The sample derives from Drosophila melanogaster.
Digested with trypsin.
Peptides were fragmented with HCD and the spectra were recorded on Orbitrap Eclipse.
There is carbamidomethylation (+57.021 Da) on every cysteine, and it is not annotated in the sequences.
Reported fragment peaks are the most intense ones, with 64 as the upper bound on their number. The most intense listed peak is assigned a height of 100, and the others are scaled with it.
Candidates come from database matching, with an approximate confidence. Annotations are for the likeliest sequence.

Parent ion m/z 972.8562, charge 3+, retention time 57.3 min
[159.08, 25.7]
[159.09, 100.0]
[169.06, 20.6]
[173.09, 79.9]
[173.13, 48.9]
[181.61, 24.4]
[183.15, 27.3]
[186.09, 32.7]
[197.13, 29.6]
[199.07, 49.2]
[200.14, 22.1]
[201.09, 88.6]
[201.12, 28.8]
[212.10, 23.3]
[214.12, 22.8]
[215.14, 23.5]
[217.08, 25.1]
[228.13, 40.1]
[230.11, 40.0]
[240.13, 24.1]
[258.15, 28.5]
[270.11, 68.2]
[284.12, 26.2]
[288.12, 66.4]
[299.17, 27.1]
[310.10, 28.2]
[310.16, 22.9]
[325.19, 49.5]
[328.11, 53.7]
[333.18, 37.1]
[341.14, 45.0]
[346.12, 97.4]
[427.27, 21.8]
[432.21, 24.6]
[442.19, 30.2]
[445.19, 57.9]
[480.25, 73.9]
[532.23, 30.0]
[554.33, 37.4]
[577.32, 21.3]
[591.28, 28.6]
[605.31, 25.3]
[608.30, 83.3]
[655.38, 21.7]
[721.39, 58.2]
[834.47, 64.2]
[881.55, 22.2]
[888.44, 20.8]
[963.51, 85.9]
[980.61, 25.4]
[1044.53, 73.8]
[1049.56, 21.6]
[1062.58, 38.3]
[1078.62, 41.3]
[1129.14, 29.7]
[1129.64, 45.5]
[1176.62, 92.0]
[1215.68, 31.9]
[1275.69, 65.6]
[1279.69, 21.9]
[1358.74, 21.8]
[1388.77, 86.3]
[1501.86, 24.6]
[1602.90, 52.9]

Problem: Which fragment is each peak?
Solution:
333.18 y3
480.25 y4
608.30 y5
721.39 y6
834.47 y7
963.51 y8
1062.58 y9
1176.62 y10
1275.69 y11
1388.77 y12
1501.86 y13
1602.90 y14
1078.62 y19²⁺
1129.14 y20²⁺
1279.69 y23²⁺
1358.74 y25²⁺
201.09 b2
288.12 b3
258.15 y2-H2O
591.28 y5-NH3
270.11 b3-H2O
341.14 b4-H2O
173.09 a2
159.08 SA internal
197.13 PV internal
199.07 ES-H2O internal
200.14 VQ-CO internal
212.10 QT-H2O internal
214.12 VN internal
215.14 TI internal
217.08 ES internal
228.13 VQ internal
230.11 QT internal
325.19 PVQ internal
554.33 PVQTK internal
655.38 PVQTKT internal
1129.64 y20²⁺ 13C

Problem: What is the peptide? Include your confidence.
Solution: AESAETATPVQTKTILVNVELIQFGEK
Certainty: 0.99

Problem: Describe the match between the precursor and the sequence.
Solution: Compared with the calculated m/z (972.8570), the error amounts to -0.8 ppm.